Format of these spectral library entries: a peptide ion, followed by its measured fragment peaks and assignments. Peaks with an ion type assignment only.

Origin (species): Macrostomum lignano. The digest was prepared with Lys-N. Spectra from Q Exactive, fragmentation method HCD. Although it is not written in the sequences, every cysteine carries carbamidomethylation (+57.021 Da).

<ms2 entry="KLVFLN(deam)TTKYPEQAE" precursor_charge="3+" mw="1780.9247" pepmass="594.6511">
<masses>148.0606 120.0812 219.0981 136.0760 130.0502 102.0556 101.0716 355.1613 341.2551 488.3238 601.4080 201.0875 716.4363 242.1866 323.2444 329.1459 101.1081 918.5347</masses>
<heights>100.00 55.68 47.05 45.55 36.92 31.77 25.41 17.77 13.74 12.76 11.83 10.33 9.48 9.38 9.32 7.04 5.77 5.63</heights>
<ion>"y1" "F immonium" "y2" "Y immonium" "y1-H2O" "E immonium" "Q immonium" "int(PEQ)" "b3" "b4" "b5" "y2-H2O" "b6" "b2" "b3-H2O" "y3-H2O" "a1" "b8"</ion>
</ms2>
P(correct): 99%

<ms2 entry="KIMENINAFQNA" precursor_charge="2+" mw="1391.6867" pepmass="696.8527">
<masses>120.0812 187.0717 204.0984 914.4789 101.0716 314.1463 315.1301 186.0877 457.7424 729.3978 843.4406 1061.5463 332.1569 375.1340 599.2864 616.3129 373.2273 104.0535 422.2234 897.4545 488.2174 701.4034</masses>
<heights>100.00 28.39 28.27 22.97 20.70 17.40 11.52 11.00 10.40 9.96 9.23 8.18 7.34 7.31 7.13 6.74 6.46 5.58 5.04 5.04 5.02 4.89</heights>
<ion>"F immonium" "y2-NH3" "y2" "b8" "Q immonium" "y3-H2O" "y3-NH3" "y2-H2O" "b8²⁺" "b6" "b7" "b9" "y3" "int(MEN)" "b5-NH3" "b5" "b3" "M immonium" "b7²⁺" "b8-NH3" "int(IMEN)" "a6"</ion>
</ms2>
P(correct): 99%